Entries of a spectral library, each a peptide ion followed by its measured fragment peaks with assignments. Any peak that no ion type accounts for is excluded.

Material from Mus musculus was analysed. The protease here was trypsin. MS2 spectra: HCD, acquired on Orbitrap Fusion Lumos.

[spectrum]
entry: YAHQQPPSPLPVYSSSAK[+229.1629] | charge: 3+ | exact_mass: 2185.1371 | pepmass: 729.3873
- 136.0756=29 (imm(Y))
- 169.1335=67 (int(PV-CO))
- 183.1491=14 (int(PL-CO))
- 185.0919=7 (int(PS))
- 197.1284=39 (int(PV))
- 211.1442=6 (int(PL))
- 223.1077=6 (int(YS-CO))
- 230.1701=49 (tag ion)
- 251.1026=6 (int(YS))
- 264.1343=12 (int(PPS-H2O))
- 266.1247=14 (int(HQ))
- 282.1448=13 (int(PPS))
- 360.1919=10 (int(PVY))
- 372.1667=22 (b3)
- 376.2758=68 (y1)
- 394.1833=15 (int(HQQ))
- 430.2867=6 (y2-NH3)
- 447.3130=51 (y2)
- 492.2817=34 (int(PPSPL))
- 500.2252=25 (b4)
- 503.7401=5 (b9²⁺)
- 534.3449=63 (y3)
- 600.2894=7 (b11-NH3²⁺)
- 603.3662=7 (y4-H2O)
- 611.2574=5 (b5-NH3)
- 621.3767=62 (y4)
- 628.2836=70 (b5)
- 690.3989=8 (y5-H2O)
- 708.4086=100 (y5)
- 725.3364=11 (b6)
- 853.4604=9 (y6-H2O)
- 871.4714=87 (y6)
- 891.4091=21 (b8-H2O)
- 909.4207=18 (b8)
- 970.5395=13 (y7)
- 1067.5920=33 (y8)
- 1068.5950=33 (y8 isotope)
- 1091.5621=8 (a10)
- 1119.5562=27 (b10)
- 1120.5593=37 (b10 isotope)
Confidence: 99%

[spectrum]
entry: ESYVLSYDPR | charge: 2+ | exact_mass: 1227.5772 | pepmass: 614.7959
- 136.0757=41 (imm(Y))
- 158.0924=1 (y1-NH3)
- 175.1190=12 (y1)
- 189.0870=3 (a2)
- 199.0714=5 (b2-H2O)
- 217.0820=5 (b2)
- 223.1078=3 (int(SY-CO))
- 235.1441=6 (int(YV-CO))
- 251.1028=2 (int(SY))
- 254.1613=3 (y2-H2O)
- 255.1453=9 (y2-NH3)
- 263.1390=2 (int(YV))
- 272.1718=100 (y2)
- 362.1350=8 (b3-H2O)
- 370.1721=2 (y3-NH3)
- 380.1456=3 (b3)
- 461.2036=1 (b4-H2O)
- 637.2940=5 (y5)
- 750.3779=10 (y6)
- 849.4462=4 (y7)
- 1012.5089=1 (y8)
Confidence: 99%

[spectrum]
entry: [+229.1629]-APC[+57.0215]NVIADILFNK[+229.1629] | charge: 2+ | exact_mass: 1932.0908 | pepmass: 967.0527
- 120.0807=5 (imm(F))
- 230.0957=3 (int(PC[+57.0215]-CO))
- 230.1702=100 (tag ion)
- 258.0909=10 (int(PC[+57.0215]))
- 273.2126=33 (a1)
- 300.1557=3 (int(IAD))
- 301.2075=44 (b1)
- 372.1339=21 (int(PC[+57.0215]N))
- 374.1496=4 (int(C[+57.0215]NV))
- 376.2759=28 (y1)
- 471.2024=25 (int(PC[+57.0215]NV))
- 473.2928=3 (y2-NH3)
- 490.3191=23 (y2)
- 530.2968=3 (a3)
- 558.2912=6 (b3)
- 584.2864=8 (int(PC[+57.0215]NVI))
- 637.3877=29 (y3)
- 644.3392=7 (a4)
- 655.3235=3 (int(PC[+57.0215]NVIA))
- 672.3340=28 (b4)
- 743.4075=18 (a5)
- 750.4714=26 (y4)
- 771.4026=31 (b5)
- 856.4908=4 (a6)
- 863.5552=29 (y5)
- 884.4861=18 (b6)
- 955.5236=9 (b7)
- 958.5399=6 (precursor-NH3²⁺)
- 978.5823=16 (y6)
- 1049.6193=32 (y7)
- 1053.5234=2 (b8-NH3)
- 1070.5505=47 (b8)
- 1162.7034=28 (y8)
- 1183.6333=18 (b9)
- 1261.7708=6 (y9)
- 1296.7191=16 (b10)
- 1375.8162=6 (y10)
- 1443.7830=4 (b11)
- 1535.8459=3 (y11)
- 1615.8756=3 (y12-NH3)
- 1632.8975=23 (y12)
Confidence: 99%